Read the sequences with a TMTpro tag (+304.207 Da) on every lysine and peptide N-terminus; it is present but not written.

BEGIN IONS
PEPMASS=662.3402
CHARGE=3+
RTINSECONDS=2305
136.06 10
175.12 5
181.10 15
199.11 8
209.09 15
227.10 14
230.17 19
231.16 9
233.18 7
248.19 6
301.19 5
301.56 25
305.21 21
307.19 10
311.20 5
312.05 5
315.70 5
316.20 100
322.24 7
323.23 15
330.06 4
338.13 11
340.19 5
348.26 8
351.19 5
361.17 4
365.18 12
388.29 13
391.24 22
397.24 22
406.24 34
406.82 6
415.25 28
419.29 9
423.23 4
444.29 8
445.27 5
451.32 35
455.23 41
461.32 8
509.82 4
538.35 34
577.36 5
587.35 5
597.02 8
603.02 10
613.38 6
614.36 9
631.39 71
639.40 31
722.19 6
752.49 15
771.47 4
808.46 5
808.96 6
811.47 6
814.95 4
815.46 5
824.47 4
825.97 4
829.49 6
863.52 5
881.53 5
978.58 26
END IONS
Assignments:
* 451.32 = y1
* 538.35 = y2
* 639.40 = y3
* 752.49 = y4
* 881.53 = y5
* 978.58 = y6
* 461.32 = b1
* 231.16 = b1²⁺
* 365.18 = b3²⁺
* 863.52 = y5-H2O
* 631.39 = b3-H3PO4
* 316.20 = b3-H3PO4²⁺
* 455.23 = b5-H3PO4²⁺
* 199.11 = int. PE-CO
* 209.09 = int. PE-H2O
* 227.10 = int. PE
* 340.19 = int. PEL
* 305.21 = tag ion
First choice: RST[Phospho]PT[Phospho]PELTSK - good or RS[Phospho]TPT[Phospho]PELTSK - speculative
Mods: phosphorylation on T3 and phosphorylation on T5 | Formula: C67[13C]14H141N17[15N]4O31P2 | Mass error: +3.0 ppm | Share of listed intensity explained: 52% | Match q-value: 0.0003 | Source protein: SH3-containing GRB2-like protein 3-interacting protein 1 (Sgip1, Q8VD37) | Position in protein: 178-188 | Taxon: Mus musculus | Neutral mass: 1983.999 Da

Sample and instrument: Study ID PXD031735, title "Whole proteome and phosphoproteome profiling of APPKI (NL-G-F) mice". Material from Mus musculus was analysed. Recorded for this sample: material: brain. The peptides come from proteins digested with trypsin. These are HCD spectra acquired on Q Exactive HF.